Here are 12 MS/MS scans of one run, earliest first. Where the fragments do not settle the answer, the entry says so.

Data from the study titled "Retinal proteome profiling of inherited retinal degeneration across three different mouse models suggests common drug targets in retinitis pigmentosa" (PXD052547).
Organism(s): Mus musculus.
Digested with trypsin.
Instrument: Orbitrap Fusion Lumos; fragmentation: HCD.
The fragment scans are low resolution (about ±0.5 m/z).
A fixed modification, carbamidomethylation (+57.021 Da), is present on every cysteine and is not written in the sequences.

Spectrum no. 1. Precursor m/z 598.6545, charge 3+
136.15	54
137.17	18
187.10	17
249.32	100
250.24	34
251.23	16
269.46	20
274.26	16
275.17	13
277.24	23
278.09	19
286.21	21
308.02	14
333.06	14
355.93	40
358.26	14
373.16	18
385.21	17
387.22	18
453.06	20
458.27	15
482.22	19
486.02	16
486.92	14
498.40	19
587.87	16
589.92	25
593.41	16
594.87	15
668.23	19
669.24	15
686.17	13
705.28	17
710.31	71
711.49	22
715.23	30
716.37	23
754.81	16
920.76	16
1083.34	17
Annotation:
y6 710.31
y6++ 355.93
y13++ 754.81
b3 +GGK(+43.01) 286.21
y3 or b4 385.21
y4 or b5 498.40
y12++ or b13++ 705.28
y6 13C 711.49
Sequence: GGK(+43.01)VLQEDTLPDLHTK
Confidence: low, 40%
Alternatives: anything else [low, 60%]

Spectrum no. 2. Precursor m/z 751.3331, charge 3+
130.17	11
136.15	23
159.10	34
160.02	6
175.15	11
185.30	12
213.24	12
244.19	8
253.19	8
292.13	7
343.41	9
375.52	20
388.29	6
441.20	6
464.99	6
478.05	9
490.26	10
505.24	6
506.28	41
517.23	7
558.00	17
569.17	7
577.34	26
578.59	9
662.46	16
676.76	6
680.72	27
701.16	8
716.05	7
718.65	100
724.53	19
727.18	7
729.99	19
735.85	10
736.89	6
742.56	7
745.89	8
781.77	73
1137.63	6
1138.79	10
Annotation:
y1 +R 175.15
y3 +SI 375.52
y4 +D 490.26
y5 +S 577.34
y6 +F 724.53
y7 +G 781.77
y8++ +M(+15.99) 464.99
y9++ +W 558.00
b3 +RGE 343.41
b4 +Y 506.28
b6 +PD 718.65
b7++ +Y 441.20
b8++ +Q 505.24
b9 +Q 1137.63
b10++ +W 662.46
b11++ +M(+15.99) 735.85
b11-H2O++ 727.18
immonium Y 136.15
immonium W 159.10
Sequence: RGEYPDYQQWM(+15.99)GFSDSIR picked at isotope +1
Confidence: fairly high, 90%

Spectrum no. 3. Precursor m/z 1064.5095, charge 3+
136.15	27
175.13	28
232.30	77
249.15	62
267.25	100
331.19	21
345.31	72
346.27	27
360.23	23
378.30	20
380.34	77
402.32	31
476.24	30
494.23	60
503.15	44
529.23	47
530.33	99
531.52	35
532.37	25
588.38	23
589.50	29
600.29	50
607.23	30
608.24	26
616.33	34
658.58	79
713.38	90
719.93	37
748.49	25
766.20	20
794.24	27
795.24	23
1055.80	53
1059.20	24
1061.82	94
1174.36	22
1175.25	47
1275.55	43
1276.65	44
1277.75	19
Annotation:
y1 +R 175.13
y2 +G 232.30
y3 +L 345.31
y5 +GQ 530.33
y6 +Q 658.58
y9++ +CGE 503.15
y10 +G 1061.82
y12 +TL 1275.55
y13++ +Y 719.93
b8 794.24
b22++ 1174.36
immonium Y 136.15
y5 13C 531.52
Sequence: VASGNDHLVMLTNDGDLYTLGCGEQGQLGR picked at isotope +1
Confidence: medium, 80%
Alternatives: anything else [very low, 20%]

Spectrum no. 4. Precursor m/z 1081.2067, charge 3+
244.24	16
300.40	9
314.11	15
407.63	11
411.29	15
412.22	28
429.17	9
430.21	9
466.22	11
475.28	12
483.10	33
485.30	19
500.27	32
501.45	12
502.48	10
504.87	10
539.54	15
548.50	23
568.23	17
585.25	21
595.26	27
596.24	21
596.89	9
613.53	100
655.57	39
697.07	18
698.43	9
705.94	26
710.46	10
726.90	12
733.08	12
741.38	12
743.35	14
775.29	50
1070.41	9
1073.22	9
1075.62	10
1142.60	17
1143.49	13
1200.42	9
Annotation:
y4 475.28
b2 +SR 244.24
b6 743.35
b8++ +QH 504.87
b9++ +S 548.50
b11++ +VD 655.57
b12++ +T 705.94
b13++ +A 741.38
Sequence: SRQELEQHSVDTASTSDAVTFITYVQSLK picked at isotope +1
Confidence: very low, 35%
Alternatives: anything else [medium, 65%]

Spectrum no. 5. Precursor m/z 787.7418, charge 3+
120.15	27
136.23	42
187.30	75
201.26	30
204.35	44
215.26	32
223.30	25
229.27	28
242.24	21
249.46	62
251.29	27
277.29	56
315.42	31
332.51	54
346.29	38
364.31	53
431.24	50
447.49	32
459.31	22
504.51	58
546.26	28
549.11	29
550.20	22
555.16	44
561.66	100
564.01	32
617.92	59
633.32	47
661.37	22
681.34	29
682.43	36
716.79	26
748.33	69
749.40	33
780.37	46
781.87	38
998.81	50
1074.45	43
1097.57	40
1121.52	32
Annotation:
y2 +GK 204.35
y4 +VQ 431.24
y5 +D 546.26
y6 +S 633.32
y7 +D 748.33
y10++ +QSY 564.01
b2 +IY 277.29
b6 681.34
b7 +V 780.37
b8++ +L 447.49
b10 +LD 1121.52
b10++ 561.66
b11++ +L 617.92
a3 346.29
b13-H2O++ or b13-NH3++ 716.79
immonium Y 136.23
y7 13C 749.40
Sequence: IYPHGLVLLDLQSYDSDVQGK picked at isotope +1
Confidence: medium, 75%
Alternatives: IYPHGLVLLDLQ(+0.98)SYDSDVQGK [very low, 15%]

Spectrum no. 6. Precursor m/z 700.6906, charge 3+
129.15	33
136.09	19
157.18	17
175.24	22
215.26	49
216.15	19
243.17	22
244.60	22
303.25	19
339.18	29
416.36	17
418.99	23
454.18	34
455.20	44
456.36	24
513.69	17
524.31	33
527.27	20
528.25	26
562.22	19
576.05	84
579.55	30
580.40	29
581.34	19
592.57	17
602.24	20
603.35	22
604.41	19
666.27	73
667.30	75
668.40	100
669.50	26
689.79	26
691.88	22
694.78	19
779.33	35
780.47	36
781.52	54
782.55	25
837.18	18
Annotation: no ion series assigned
Sequence: not identified

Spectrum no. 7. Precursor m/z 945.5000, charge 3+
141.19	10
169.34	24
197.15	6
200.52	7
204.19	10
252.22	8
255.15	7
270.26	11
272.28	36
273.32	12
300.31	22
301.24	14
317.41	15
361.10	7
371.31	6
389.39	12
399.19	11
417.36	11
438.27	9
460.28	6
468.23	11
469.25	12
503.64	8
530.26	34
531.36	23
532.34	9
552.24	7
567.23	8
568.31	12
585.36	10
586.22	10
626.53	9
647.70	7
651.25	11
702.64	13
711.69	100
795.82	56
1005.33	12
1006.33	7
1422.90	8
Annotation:
y2 +GK 204.19
y3 +L 317.41
b2 +VP 197.15
b6 651.25
y3-NH3 300.31
y4-NH3 399.19
y6-NH3 626.53
y19-H2O++ 1005.33
a2 169.34
a5 460.28
Sequence: VPSGFYVGSYVHGVTQSPSLQNLVLGK picked at isotope +1
Confidence: very low, 25%
Alternatives: VPSGFYVGSYVHGVTQSPSLQN(+0.98)LVLGK [very low, 5%]; anything else [medium, 70%]

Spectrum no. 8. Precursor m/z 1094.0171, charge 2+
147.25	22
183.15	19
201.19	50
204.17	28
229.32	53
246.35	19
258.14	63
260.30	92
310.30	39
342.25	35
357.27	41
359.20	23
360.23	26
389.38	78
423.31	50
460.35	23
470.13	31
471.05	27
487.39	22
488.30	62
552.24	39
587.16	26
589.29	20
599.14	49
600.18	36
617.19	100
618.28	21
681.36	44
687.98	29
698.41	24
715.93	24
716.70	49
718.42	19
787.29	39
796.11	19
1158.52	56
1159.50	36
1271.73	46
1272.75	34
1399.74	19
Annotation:
y1 +K 147.25
y2 +Y 310.30
y3 +L 423.31
y4 +E 552.24
y5 +E 681.36
y9 1158.52
y10 +L 1271.73
y11 +Q 1399.74
b2 +EV 229.32
b3 +M 360.23
b4 +Q 488.30
b5 +E 617.19
b7 +VA 787.29
b3-H2O 342.25
b4-H2O 470.13
b6-H2O 698.41
a2 201.19
a4 460.35
a5 589.29
b5 13C 618.28
y9 13C 1159.50
y10 13C 1272.75
Sequence: EVMQEVAQLSQFDEELYK picked at isotope +1
Confidence: fairly high, 85%
Alternatives: anything else [very low, 15%]

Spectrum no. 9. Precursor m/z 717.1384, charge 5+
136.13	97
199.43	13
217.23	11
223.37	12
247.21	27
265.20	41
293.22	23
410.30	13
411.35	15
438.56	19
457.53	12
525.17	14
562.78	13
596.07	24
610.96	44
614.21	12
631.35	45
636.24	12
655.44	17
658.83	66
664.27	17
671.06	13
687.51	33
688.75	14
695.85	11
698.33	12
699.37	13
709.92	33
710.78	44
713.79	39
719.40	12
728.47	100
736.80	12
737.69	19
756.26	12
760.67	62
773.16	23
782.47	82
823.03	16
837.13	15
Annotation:
y3 +VHR 411.35
y6 +MGV 698.33
y9++ +CHQ(+0.98) 562.78
y10++ +H 631.35
y13++ +AVL 773.16
b2 +EY 293.22
b4-H2O 525.17
a2 265.20
immonium Y 136.13
Sequence: EYYSEADASHCIQQILEAVLHCHQ(+0.98)MGVVHR
Confidence: low, 50%
Alternatives: EYYSEADASHCIQQILEAVLHCHQMGVVHR picked at isotope +1 [very low, 30%]; anything else [very low, 20%]

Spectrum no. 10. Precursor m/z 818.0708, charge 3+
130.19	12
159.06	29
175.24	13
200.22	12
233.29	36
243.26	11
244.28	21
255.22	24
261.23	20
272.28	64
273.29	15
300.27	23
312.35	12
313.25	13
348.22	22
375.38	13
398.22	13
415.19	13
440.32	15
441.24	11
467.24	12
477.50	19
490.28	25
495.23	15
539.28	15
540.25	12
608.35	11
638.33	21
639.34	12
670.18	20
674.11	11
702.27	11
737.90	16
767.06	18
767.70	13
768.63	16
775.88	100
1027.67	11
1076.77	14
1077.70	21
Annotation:
y1 +R 175.24
y2 +H 312.35
y3 +Q 440.32
y4 +V 539.28
y5 +V 638.33
y11++ 670.18
y13++ +PN 775.88
y18++ 1076.77
b2 +WL 300.27
b3 +D 415.19
a2 or b4++ 272.28
immonium W 159.06
Sequence: WLDQMDIPNTLEDLEVVQHR picked at isotope +1
Confidence: very low, 35%
Alternatives: WLDQMDIPN(+0.98)TLEDLEVVQHR [very low, 25%]; WLDQMDIPNTLEDLEVVQ(+0.98)HR [very low, 20%]; anything else [very low, 20%]

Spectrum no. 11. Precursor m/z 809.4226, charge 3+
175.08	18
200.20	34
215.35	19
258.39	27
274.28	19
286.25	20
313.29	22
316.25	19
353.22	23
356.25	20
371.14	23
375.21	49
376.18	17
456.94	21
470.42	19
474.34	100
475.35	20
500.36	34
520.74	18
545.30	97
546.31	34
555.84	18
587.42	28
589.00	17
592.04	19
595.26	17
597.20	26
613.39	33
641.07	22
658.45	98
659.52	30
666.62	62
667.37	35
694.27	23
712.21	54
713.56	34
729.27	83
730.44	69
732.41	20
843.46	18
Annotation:
y1 +R 175.08
y3 +AE 375.21
y4 +V 474.34
y5 +A 545.30
y6 +L 658.45
y7 +A 729.27
b3 +ELQ 371.14
b4 +E 500.36
b5 +L 613.39
b6 +V 712.21
b11++ 592.04
y2-H2O 286.25
b3-H2O 353.22
b5-H2O 595.26
y14++ or b6-H2O 694.27
y3 13C 376.18
y4 13C 475.35
y5 13C 546.31
y6 13C 659.52
Sequence: ELQELVQ(+0.98)AQAASGEELALAVAER
Confidence: low, 40%
Alternatives: ELQELVQAQ(+0.98)AASGEELALAVAER [low, 40%]; ELQELVQAQAASGEELALAVAER picked at isotope +1 [very low, 5%]

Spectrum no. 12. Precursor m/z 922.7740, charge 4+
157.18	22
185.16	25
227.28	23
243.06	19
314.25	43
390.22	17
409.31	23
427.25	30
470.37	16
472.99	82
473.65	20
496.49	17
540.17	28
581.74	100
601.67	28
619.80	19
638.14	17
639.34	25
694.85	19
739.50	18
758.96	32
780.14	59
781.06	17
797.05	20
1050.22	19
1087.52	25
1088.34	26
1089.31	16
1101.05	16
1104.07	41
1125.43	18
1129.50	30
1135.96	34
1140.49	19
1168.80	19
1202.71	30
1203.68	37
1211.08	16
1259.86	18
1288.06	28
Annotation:
y11 1202.71
y14++ +ISL 758.96
y16+++ +PE 581.74
y30+++ 1125.43
b2 +IA 185.16
b3 +E 314.25
b4 +L 427.25
b4-H2O 409.31
a2 157.18
Sequence: IAELEMGLLHLQQNIEIPEISLPIHPIITNVAK picked at isotope +1
Confidence: medium, 75%
Alternatives: anything else [very low, 25%]